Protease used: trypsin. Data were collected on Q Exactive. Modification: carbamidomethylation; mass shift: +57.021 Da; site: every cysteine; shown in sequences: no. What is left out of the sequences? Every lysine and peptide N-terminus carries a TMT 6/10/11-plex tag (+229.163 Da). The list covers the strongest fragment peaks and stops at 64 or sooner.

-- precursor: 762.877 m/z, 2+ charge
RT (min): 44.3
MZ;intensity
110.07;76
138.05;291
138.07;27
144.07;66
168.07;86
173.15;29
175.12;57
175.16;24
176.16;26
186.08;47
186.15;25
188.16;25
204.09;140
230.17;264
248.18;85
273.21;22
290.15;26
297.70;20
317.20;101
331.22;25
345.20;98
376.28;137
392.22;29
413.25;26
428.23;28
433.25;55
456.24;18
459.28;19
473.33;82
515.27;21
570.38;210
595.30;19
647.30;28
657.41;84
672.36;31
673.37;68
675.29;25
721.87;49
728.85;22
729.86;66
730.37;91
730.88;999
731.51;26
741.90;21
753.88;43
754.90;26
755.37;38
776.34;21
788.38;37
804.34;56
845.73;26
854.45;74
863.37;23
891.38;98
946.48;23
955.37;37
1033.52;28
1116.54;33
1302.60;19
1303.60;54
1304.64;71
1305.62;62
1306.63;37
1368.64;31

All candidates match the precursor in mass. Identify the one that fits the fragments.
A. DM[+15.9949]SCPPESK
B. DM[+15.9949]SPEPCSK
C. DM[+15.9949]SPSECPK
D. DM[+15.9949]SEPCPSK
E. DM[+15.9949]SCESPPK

(E)
Totals of matched b and y ions: 4 for A, 4 for B, 5 for C, 4 for D and 8 for E.

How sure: secure, 99%
Fragment matches:
ion	m/z
whole tag	230.17
a1+	317.20
b1+	345.20
y1+	376.28
b2-CH4SO+	428.23
y2+	473.33
b3-CH4SO+	515.27
y3+	570.38
y4+	657.41
precursor-CH4SO++	730.88
precursor-H2O++	753.88
b5-CH4SO+	804.34
b6-CH4SO+	891.38
y6+	946.48
b6+	955.37
y7+	1033.52